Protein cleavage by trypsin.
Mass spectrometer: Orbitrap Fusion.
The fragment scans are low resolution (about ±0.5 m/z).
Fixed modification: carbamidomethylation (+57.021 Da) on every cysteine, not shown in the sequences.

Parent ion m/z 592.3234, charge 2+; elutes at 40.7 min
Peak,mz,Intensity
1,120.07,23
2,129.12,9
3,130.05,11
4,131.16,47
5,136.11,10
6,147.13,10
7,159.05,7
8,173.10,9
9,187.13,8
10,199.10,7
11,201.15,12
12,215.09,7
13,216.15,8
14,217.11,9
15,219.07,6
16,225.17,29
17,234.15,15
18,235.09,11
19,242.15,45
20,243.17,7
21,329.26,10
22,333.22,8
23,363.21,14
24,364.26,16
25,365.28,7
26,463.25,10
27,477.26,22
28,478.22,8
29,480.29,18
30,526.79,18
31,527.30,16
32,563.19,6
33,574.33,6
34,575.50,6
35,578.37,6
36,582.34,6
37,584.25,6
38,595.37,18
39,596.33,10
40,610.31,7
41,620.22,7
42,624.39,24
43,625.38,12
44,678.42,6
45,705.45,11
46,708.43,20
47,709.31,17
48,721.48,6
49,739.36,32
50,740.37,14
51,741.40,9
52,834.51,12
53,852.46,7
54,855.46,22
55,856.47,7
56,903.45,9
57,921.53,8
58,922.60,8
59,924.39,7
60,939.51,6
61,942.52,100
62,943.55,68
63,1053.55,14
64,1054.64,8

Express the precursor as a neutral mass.
The value is 1182.632 Da, the product of (m/z − 1.00728) and 2.

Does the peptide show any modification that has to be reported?
No modification to report.

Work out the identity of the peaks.
120.07 (imm(F)); 129.12 (y1-H2O); 130.05 (y1-NH3); 147.13 (y1); 216.15 (y2-H2O); 217.11 (y2-NH3); 225.17 (b2-NH3); 234.15 (y2); 242.15 (b2); 329.26 (b3); 333.22 (y3); 463.25 (y4-NH3); 480.29 (y4); 578.37 (y5-NH3); 595.37 (y5); 708.43 (y6); 834.51 (b7-NH3); 855.46 (y7); 856.47 (y7 M+1); 942.52 (y8); 943.55 (y8 M+1); 1053.55 (y9-NH3); 1054.64 (y9-NH3 M+1)

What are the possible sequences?
LQSFLDFVSK
How sure: 99%

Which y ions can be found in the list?
y1, y2, y3, y4, y5, y6, y7 and y8.

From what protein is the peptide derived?
Roadblock/LAMTOR2 domain-containing protein (Nmar_0996, A9A3G0), residues 54 to 63.